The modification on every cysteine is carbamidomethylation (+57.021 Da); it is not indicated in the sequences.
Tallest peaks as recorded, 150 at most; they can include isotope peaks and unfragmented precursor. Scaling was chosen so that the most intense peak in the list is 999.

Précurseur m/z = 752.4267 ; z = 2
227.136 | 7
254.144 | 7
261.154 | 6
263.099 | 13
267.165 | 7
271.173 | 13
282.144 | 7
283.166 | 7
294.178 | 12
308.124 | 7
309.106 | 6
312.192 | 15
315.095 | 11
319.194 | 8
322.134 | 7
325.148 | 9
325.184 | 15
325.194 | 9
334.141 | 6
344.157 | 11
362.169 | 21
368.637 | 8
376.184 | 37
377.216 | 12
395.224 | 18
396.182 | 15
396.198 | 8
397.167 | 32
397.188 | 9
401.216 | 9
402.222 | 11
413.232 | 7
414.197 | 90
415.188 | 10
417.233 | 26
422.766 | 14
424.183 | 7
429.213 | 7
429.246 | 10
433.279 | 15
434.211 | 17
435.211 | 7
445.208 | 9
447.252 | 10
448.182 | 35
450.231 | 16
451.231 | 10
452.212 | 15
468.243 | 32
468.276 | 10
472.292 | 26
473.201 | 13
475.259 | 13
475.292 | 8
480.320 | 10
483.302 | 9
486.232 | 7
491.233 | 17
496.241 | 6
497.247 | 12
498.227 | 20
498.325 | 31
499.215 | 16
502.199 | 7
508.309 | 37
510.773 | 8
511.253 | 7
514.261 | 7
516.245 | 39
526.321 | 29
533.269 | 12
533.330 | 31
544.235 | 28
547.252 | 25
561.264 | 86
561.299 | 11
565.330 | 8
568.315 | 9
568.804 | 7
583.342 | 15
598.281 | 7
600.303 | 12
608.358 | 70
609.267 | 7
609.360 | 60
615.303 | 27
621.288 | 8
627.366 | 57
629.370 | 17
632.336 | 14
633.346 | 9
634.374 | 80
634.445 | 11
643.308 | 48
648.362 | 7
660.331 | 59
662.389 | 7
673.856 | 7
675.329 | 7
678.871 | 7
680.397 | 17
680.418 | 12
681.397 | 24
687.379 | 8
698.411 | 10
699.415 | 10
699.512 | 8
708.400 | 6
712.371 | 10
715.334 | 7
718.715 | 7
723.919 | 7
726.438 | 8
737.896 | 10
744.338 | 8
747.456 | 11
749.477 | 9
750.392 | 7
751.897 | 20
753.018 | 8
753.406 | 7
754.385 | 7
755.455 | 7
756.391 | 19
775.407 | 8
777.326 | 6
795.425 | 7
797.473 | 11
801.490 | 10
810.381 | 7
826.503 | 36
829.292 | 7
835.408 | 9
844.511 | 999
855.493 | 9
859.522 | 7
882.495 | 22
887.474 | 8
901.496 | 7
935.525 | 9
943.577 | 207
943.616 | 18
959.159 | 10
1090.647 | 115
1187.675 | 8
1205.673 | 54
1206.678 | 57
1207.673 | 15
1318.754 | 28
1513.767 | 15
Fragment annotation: 319.194 = y3+, 533.330 = y5+, 634.374 = y6+, 747.456 = y7+, 844.511 = y8+, 943.577 = y9+, 472.292 = y9++, 1090.647 = y10+, 1205.673 = y11+, 1318.754 = y12+, 414.197 = b4+, 561.264 = b5+, 660.331 = b6+, 826.503 = y8-H2O+, 282.144 = b3-NH3+, 396.182 = b4-H2O+, 397.167 = b4-NH3+, 544.235 = b5-NH3+, 643.308 = b6-NH3+, 271.173 = a3+, 533.269 = a5+, 632.336 = a6+, 263.099 = DF internal, 294.178 = PLT-H2O internal, 312.192 = PLT internal, 362.169 = DFV internal, 376.184 = LDF internal, 417.233 = TTLT internal, 526.321 = PLTTL internal, 627.366 = PLTTLT internal, 1206.678 = y11+ M+1, 1207.673 = y11+ M+2
Likeliest peptide: ANLDFVPLTTLTAK [almost certain, 99%]
Modifications: none | Error: +2.9 ppm | Backbone bonds with an ion: 9 of 13 | Source protein: Apolipoprotein B-100 (apoba, A0A1S3SQ44) | Position in protein: 3523-3536 | Order taken from the database: A1-N2, T10-L11, T12-K14

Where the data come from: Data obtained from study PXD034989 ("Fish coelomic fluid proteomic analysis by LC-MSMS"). The digesting enzyme was trypsin. The measurements were made on timsTOF Pro.